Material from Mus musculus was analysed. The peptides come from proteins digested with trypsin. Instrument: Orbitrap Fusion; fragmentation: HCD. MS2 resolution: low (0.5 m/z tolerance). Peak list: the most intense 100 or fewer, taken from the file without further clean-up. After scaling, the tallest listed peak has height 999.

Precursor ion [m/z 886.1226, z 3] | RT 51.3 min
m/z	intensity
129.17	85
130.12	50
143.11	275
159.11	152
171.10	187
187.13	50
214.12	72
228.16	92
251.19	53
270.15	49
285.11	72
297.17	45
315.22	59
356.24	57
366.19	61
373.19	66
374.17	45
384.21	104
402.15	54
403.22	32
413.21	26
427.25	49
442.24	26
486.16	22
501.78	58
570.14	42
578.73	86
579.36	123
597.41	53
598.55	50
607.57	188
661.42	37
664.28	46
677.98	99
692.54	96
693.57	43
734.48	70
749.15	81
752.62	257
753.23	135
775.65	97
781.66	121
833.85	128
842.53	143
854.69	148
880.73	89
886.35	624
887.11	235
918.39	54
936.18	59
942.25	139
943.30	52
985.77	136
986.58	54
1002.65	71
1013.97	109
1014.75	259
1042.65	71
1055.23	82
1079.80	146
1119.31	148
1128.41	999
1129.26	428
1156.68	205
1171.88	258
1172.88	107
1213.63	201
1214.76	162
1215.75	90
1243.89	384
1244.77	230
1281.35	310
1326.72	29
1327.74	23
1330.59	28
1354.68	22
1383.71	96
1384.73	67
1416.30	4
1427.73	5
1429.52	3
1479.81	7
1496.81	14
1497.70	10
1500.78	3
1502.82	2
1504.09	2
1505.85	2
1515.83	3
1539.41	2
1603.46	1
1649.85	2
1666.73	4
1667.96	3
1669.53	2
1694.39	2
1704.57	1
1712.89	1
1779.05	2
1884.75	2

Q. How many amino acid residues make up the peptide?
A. 28 amino acid residues.

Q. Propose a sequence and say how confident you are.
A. AVGSSPMGSSEGLLGLGPGPNGHSHLLK
Match confidence: 99%
Competing matches: none close

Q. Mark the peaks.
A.
129.17: y1-H2O
143.11: a2
171.10: b2
187.13: y3++
228.16: b3
297.17: b4-H2O
315.22: b4
356.24: y3-NH3
373.19: y3
384.21: b5-H2O
402.15: b5
501.78: y9++
578.73: y11++
597.41: y5
607.57: y12++
692.54: y14++
734.48: y6
749.15: y15++
752.62: y23+++
781.66: y24+++
833.85: y17++
942.25: y19++
985.77: y20++
1002.65: y9
1013.97: y21++
1042.65: y10-NH3
1079.80: y22++
1119.31: y23-H2O++
1128.41: y23++
1156.68: y11
1171.88: y24++
1213.63: y12
1214.76: y12 13C
1243.89: y26++
1326.72: y13
1327.74: y13 13C
1330.59: b15
1383.71: y14
1384.73: y14 13C
1496.81: y15
1497.70: y15 13C
1500.78: b17

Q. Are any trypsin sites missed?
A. Missed sites: 0.

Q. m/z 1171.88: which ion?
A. What appears at m/z 1171.88 is y24++, namely the last 24 residues (SPMGSSEGLLGLGPGPNGHSHLLK), charge 2+.